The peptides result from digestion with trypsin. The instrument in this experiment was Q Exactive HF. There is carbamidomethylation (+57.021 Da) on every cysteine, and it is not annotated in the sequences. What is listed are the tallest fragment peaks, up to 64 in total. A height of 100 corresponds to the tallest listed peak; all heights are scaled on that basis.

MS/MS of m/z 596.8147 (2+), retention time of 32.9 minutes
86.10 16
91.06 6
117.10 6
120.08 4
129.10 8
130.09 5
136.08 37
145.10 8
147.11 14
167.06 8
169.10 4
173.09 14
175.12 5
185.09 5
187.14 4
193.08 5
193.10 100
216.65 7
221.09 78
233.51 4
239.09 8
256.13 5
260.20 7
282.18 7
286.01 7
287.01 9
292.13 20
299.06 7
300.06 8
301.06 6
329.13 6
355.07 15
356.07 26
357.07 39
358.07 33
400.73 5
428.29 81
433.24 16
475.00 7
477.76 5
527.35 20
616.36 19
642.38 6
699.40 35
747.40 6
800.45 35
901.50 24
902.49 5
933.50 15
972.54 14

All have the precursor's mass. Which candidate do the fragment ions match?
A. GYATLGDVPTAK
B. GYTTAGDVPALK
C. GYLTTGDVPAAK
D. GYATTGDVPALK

Choose D, GYATTGDVPALK.

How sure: near certain, 99%
Peaks accounted for:
86.10  L/I immonium
129.10  y1-H2O
130.09  y1-NH3
136.08  Y immonium
145.10  int(AT-CO)
147.11  y1
173.09  int(AT)
193.10  a2
221.09  b2
260.20  y2
282.18  int(PAL)
292.13  b3
400.73  y8^2+
428.29  y4
477.76  y10-H2O^2+
527.35  y5
642.38  y6
699.40  y7
800.45  y8
901.50  y9
972.54  y10